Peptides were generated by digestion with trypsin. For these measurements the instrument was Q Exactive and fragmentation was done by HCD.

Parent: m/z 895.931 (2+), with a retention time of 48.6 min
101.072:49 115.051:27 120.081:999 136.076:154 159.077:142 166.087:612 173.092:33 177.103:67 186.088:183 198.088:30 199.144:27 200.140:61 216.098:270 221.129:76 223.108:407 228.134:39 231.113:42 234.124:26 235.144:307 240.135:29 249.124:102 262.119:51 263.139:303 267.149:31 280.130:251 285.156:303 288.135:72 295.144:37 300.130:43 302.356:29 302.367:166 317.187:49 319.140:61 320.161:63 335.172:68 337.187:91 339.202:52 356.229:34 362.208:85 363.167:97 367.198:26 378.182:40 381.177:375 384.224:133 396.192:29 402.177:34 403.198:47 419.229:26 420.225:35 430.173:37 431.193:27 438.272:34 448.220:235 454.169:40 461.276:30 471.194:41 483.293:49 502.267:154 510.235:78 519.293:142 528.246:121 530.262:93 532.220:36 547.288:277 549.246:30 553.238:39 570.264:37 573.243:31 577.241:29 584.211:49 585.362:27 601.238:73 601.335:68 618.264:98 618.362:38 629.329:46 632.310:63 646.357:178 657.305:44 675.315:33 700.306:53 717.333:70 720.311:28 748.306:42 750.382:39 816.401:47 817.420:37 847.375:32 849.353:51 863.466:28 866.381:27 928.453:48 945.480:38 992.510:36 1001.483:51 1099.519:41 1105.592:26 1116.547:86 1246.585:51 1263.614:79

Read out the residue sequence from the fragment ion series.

The precursor's neutral mass is 1789.847 Da, given m/z 895.931 and charge 2+.

The y ions, taken from the C-terminus, build up from water plus a proton (19.018):
y1 166.087: +147.069 = F
y2 223.108: +57.021 = G
y3 280.130: +57.022 = G
y4 381.177: +101.047 = T
y5 528.246: +147.069 = F
y6 675.315: +147.069 = F
Interval from the last y ion to the full peptide (MH+): 1115.54 = a gap, not read here

b ladder, starting at 1.007 for a proton, read from the N-terminus:
b2 263.139: +262.132 = a mass that would fit V + Y
b3 320.161: +57.022 = G
b4 448.220: +128.059 = Q
b5 547.288: +99.068 = V
b6 646.357: +99.069 = V
b8 817.420: +171.063 = a mass that would fit G + N
b9 945.480: +128.060 = Q
b11 1116.547: +171.067 = a mass that would fit G + N
b12 1263.614: +147.067 = F

Combined: <gap 262.132>GQVV<gap 171.063>Q<gap 171.067>FFTGGF. These steps give only the mass of each gap.

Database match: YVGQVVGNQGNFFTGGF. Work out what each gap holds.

- YV: calculated 262.132, observed 262.132
- GN: calculated 171.064, observed 171.063
- GN: calculated 171.064, observed 171.067
The whole peptide comes to 1789.842 Da, against 1789.847 measured.

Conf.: secure, 99%
Assignments: imm Q (101.072) | internal GG (115.051) | imm F (120.081) | imm Y (136.076) | internal TG (159.077) | y1 (166.087) | internal GQ (186.088) | internal TGG-H2O (198.088) | internal VV (199.144) | internal QV-CO (200.140) | internal TGG (216.098) | internal FT-CO (221.129) | y2 (223.108) | internal QV (228.134) | internal FT-H2O (231.113) | a2 (235.144) | internal FT (249.124) | y3-H2O (262.119) | b2 (263.139) | internal FF-CO (267.149) | y3 (280.130) | internal VGQ (285.156) | internal FF (295.144) | internal GNQ (300.130) | internal GNF (319.140) | b3 (320.161) | y4-H2O (363.167) | internal FFT-H2O (378.182) | y4 (381.177) | internal VGQV (384.224) | internal FFT (396.192) | a4 (420.225) | b4-NH3 (431.193) | b4 (448.220) | y5-H2O (510.235) | a5 (519.293) | y5 (528.246) | b5-NH3 (530.262) | b5 (547.288) | a6 (618.362) | b6-NH3 (629.329) | b6 (646.357) | y6-H2O (657.305) | y6 (675.315) | b8 (817.420) | b9-NH3 (928.453) | b9 (945.480) | b11-NH3 (1099.519) | b11 (1116.547) | b12-NH3 (1246.585) | b12 (1263.614)